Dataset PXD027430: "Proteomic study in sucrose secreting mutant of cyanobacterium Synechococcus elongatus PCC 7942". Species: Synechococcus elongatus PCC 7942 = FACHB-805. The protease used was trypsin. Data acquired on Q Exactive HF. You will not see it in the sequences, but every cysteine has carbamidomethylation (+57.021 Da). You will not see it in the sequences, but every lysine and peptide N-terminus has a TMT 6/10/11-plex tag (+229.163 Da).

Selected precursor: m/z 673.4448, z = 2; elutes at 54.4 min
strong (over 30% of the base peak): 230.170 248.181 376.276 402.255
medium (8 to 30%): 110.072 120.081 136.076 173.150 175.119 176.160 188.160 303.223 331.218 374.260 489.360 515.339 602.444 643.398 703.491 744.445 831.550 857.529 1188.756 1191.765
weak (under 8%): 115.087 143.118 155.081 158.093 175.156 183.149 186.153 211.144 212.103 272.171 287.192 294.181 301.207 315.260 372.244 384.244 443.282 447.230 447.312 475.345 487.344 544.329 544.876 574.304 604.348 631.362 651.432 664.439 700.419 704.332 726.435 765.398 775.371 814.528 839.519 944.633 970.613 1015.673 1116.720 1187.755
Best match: TAIQTILK - 99%
Mods: only the fixed ones
Formula: C56[13C]8H114N12[15N]2O16
Monoisotopic mass: 1344.8746 Da
Precursor mass error: +0.3 ppm
Matched intensity: 56%
Cleavages seen: 7 of 7
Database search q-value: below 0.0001
Protein: phosphoglucomutase (alpha-D-glucose-1,6-bisphosphate-dependent) (Synpcc7942_0156, Q31RY1)
Organism: Synechococcus elongatus
Peak labels: 230.17 tag ion, 376.28 y1, 402.26 b2, 489.36 y2, 331.22 b1, 515.34 b3, 744.45 b5, 643.40 b4, 703.49 y4, 857.53 b6, 831.55 y5, 602.44 y3, 303.22 a1, 374.26 a2, 487.34 a3, 970.61 b7, 944.63 y6, 726.44 b5-H2O, 1015.67 y7, 839.52 b6-H2O, 814.53 y5-NH3, 664.44 prec-H2O^2, 384.24 b2-H2O